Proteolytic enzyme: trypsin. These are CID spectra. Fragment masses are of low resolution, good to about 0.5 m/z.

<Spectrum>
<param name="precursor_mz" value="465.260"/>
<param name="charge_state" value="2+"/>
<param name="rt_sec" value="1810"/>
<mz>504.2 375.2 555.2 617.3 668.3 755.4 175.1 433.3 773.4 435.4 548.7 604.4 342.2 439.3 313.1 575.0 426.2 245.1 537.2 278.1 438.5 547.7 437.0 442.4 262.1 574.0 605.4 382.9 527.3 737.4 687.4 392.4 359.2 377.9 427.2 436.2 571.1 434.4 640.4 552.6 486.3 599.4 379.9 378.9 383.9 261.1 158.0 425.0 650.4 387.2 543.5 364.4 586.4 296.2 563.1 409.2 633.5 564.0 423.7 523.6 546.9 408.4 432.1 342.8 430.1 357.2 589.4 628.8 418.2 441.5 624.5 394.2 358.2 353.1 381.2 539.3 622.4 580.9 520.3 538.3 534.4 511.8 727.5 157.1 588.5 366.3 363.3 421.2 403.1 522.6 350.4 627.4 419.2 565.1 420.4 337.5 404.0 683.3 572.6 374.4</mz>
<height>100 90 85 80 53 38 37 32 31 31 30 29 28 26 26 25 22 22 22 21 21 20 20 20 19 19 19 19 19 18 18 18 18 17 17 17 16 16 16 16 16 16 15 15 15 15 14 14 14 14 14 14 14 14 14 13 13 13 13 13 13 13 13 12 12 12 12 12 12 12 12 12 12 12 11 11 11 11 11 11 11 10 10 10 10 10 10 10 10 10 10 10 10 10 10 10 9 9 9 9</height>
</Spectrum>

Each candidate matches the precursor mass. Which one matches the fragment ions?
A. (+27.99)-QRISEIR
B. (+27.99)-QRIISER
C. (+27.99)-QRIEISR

Answer: C
Matched b and y ions stand at 10 for A, 11 for B and 15 for C.

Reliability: 0.90
Identified fragments: b1 at 157.1, y1 at 175.1, y2 at 262.1, b2 at 313.1, y3-H2O at 357.2, y3 at 375.2, b3 at 426.2, y4 at 504.2, b4-H2O at 537.2, b4 at 555.2, y5 at 617.3, b5 at 668.3, b6 at 755.4, y6 at 773.4